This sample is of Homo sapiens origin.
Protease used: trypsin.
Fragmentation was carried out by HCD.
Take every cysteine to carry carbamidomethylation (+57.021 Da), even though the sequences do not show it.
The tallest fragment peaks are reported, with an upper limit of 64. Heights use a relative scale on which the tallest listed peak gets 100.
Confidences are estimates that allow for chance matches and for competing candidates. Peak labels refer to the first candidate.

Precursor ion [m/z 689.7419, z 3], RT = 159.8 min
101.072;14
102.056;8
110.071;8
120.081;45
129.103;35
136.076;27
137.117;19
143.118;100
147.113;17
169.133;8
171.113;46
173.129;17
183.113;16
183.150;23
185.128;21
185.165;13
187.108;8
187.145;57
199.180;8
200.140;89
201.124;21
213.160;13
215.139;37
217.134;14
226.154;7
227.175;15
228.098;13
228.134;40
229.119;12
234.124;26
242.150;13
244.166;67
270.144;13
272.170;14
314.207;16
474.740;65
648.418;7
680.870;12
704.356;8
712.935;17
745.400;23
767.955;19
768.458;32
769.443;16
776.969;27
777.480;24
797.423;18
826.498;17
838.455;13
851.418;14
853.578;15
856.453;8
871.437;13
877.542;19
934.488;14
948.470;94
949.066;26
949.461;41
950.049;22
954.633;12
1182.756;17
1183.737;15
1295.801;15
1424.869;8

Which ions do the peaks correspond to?
143.118 [a2]; 200.140 [a3]; 244.166 [y2]; 171.113 [b2]; 228.134 [b3]; 129.103 [y1-H2O]; 768.458 [y14-NH3^2]; 776.969 [y14^2]; 949.066 [y18^2]; 767.955 [y14-H2O^2]; 1182.756 [y11]; 826.498 [y15^2]; 712.935 [y13^2]; 147.113 [y1]; 853.578 [y8]; 101.072 [immonium Q]; 954.633 [y9]; 102.056 [immonium E]; 1424.869 [y13]; 226.154 [y2-H2O]; 648.418 [y12^2]

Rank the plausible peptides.
GLGSTVQEIDLTGVKLVLPK
Match probability: 99%

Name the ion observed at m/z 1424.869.
The peak at m/z 1424.869 is y13: the last 13 residues (EIDLTGVKLVLPK), charge 1+.